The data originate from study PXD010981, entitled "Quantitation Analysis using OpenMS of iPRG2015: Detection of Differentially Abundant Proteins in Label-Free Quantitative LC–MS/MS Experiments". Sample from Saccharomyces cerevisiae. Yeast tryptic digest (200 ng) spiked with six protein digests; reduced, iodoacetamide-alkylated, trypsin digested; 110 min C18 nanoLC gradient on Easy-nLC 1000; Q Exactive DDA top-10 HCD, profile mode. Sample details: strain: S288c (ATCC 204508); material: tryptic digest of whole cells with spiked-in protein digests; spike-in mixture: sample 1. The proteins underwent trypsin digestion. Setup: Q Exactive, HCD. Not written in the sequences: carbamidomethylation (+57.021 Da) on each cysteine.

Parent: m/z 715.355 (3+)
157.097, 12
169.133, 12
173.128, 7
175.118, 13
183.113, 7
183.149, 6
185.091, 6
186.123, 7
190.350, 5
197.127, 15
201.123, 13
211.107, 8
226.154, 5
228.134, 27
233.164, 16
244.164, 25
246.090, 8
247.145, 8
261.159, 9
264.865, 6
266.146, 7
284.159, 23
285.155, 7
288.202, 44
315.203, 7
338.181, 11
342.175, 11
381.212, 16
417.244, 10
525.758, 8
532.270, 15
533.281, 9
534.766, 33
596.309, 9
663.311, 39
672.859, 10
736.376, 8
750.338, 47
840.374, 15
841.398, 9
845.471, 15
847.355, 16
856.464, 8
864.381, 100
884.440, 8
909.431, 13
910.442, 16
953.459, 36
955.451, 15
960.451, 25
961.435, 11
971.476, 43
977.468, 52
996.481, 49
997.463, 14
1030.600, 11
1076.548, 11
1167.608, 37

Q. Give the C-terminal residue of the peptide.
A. It is arginine (R).

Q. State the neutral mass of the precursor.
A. The m/z less the proton mass (1.00728), all multiplied by 3, is 2143.043 Da.

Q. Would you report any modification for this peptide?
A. No, none to report.

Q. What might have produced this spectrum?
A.
1. IFCVHGGLSPVLNSMDEIR, 99%

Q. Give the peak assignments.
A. 175.118 [y1 +R], 288.202 [y2 +I], 417.244 [y3 +E], 532.270 [y4 +D], 663.311 [y5 +M], 750.338 [y6 +S], 864.381 [y7 +N], 977.468 [y8 +L], 261.159 [b2 +IF], 884.440 [b8], 971.476 [b9 +S], 534.766 [b10²⁺ +P], 847.355 [y7-NH3], 960.451 [y8-NH3], 953.459 [b9-H2O], 525.758 [b10-H2O²⁺], 233.164 [a2], 157.097 [int SP-CO], 169.133 [int PV-CO], 173.128 [int LS-CO], 183.113 [int LS-H2O], 185.091 [int SP], 197.127 [int PV], 201.123 [int LS], 228.134 [int LN], 284.159 [int SPV]

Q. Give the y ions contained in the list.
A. y1, y2, y3, y4, y5, y6, y7 and y8.

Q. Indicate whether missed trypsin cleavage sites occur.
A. No.